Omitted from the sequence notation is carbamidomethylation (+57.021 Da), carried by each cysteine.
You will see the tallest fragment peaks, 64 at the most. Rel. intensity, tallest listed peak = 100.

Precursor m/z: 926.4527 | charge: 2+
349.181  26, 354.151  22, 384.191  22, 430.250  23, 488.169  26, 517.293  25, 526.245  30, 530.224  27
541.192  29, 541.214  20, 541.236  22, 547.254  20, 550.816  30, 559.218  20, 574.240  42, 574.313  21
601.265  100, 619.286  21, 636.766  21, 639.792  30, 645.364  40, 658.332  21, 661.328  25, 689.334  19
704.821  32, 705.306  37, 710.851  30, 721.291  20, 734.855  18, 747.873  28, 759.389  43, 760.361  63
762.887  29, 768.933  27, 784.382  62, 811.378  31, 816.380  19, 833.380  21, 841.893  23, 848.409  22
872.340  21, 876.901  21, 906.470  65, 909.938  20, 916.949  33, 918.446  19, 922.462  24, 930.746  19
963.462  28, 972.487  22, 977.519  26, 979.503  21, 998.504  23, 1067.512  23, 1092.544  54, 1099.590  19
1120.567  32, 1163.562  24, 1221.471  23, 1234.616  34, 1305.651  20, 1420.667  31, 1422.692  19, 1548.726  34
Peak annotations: {"y5": 517.293, "y6": 574.313, "y7": 645.364, "y8": 759.389, "y9": 906.470, "y10": 977.519, "y11": 1092.544, "y12": 1163.562, "y13": 1234.616, "y14": 1305.651, "y15": 1420.667, "y15++": 710.851, "y16++": 784.382, "b5": 547.254, "b7": 689.334, "b8": 760.361, "b5-NH3": 530.224, "b6-NH3": 601.265}
ID: LGNFN(+0.98)AAADAFNAGIDAAK (75%) or LGN(+0.98)FNAAADAFNAGIDAAK (20%)
The fragments leave the site open.
Observed mass: 1850.891 Da

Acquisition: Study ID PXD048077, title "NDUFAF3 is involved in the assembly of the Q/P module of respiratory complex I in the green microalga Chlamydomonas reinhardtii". Origin (species): Chlamydomonas reinhardtii. Sample conditions: material: purified mitochondria; extract: immunoprecipitation eluate. Cleaved with trypsin. Source instrument: Q Exactive.